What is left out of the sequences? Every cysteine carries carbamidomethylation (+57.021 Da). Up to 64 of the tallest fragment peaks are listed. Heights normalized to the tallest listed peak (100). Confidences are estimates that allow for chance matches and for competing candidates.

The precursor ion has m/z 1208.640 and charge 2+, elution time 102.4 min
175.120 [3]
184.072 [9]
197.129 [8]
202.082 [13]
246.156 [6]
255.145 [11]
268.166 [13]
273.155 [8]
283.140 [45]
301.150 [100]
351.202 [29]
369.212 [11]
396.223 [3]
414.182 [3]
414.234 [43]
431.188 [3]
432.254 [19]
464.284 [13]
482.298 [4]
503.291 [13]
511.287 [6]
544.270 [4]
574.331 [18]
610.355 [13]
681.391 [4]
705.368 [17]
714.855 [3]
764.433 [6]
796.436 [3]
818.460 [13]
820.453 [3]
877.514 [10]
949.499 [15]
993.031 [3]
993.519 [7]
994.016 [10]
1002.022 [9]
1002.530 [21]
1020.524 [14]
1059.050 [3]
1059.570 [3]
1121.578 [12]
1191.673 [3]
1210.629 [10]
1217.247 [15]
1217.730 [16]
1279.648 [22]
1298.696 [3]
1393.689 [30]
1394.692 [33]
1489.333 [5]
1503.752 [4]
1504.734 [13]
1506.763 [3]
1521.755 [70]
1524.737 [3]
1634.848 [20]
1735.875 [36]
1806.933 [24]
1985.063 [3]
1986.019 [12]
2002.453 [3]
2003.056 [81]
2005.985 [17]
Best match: (+43.01)-GTVLPVATIQNASTAMLMAASVAR
How sure: near certain, 99%
Alternatives: none in contention
Monoisotopic mass: 2415.2614 Da | Backbone bonds with an ion: 20 of 23 | Protein: Zinc finger protein 687 (ZNF687, Q8N1G0) | Location: 398-421 | Protein's organism: Homo sapiens | Observed mass: 2415.265 Da | Stretches of unproven order: G1-T2, A12-S13, S21-V22
Annotation: y(1) (175.120) | b(2)-H2O (184.072) | int. PV (197.129) | b(2) (202.082) | y(2) (246.156) | int. PVA (268.166) | a(3) (273.155) | b(3)-H2O (283.140) | b(3) (301.150) | int. PVAT (369.212) | b(4)-H2O (396.223) | b(4) (414.234) | y(4) (432.254) | int. PVATI (482.298) | y(5) (503.291) | b(5) (511.287) | y(6) (574.331) | b(6) (610.355) | b(7) (681.391) | y(7) (705.368) | b(8)-H2O (764.433) | y(8) (818.460) | b(9)-H2O (877.514) | y(9) (949.499) | y(20)-H2O++ (993.031) | y(20)-NH3++ (993.519) | y(20)-NH3++ isotope (994.016) | y(20)++ (1002.022) | y(10)-H2O (1002.530) | y(10) (1020.524) | y(11) (1121.578) | y(13) (1279.648) | y(14) (1393.689) | y(14) isotope (1394.692) | y(15)-H2O (1503.752) | y(15)-NH3 (1504.734) | y(15) (1521.755) | y(16) (1634.848) | y(17) (1735.875) | y(18) (1806.933) | y(20)-H2O (1985.063) | y(20)-NH3 (1986.019) | y(20) (2003.056)

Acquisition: Sample origin: Homo sapiens. Recorded for this sample: strain: U2OS; treatment: hydroxyurea; time: 24 h; extract: His10-SUMO-2 conjugate purification (denaturing). The proteins were cleaved with trypsin. Acquired with HCD fragmentation.